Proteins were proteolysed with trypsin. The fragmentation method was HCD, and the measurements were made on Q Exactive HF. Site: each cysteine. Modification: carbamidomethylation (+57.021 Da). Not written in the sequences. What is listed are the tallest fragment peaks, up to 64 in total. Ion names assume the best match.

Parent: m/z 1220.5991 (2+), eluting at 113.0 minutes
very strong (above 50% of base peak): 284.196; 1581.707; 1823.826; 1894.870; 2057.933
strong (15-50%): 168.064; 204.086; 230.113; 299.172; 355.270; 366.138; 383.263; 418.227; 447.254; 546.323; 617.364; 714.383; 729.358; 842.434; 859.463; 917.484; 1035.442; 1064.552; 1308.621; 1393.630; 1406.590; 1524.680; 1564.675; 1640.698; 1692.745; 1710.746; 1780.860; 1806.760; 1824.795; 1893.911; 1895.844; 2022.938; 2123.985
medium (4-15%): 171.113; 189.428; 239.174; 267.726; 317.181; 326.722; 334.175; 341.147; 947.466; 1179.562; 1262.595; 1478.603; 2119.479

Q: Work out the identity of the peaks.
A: 317.181 y3 +QGI, 418.227 y4 +T, 917.484 y8, 1064.552 y9 +F, 1179.562 y10 +D, 1308.621 y11 +E, 1524.680 y13 +SE, 1581.707 y14 +G, 1823.826 y16 +NQ, 1894.870 y17 +A, 2057.933 y18 +Y, 171.113 b2 +GL, 284.196 b3 +L, 383.263 b4 +V, 546.323 b5 +Y, 617.364 b6 +A, 859.463 b8 +NQ, 1780.860 b16, 1893.911 b17 +L, 947.466 b17^2+, 2022.938 b18 +E, 2123.985 b19 +T, 299.172 y3-H2O, 1564.675 y14-NH3, 1692.745 y15-NH3, 1806.760 y16-NH3, 714.383 b7-NH3, 842.434 b8-NH3, 355.270 a4, 230.113 int. TQ, 334.175 int. VYA

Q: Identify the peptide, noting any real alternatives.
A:
1. GLLVYANQGSEEDFKELETQGI - confident

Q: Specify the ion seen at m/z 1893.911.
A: For m/z 1893.911, the assignment is b17: the first 17 residues (GLLVYANQGSEEDFKEL), charge 1+.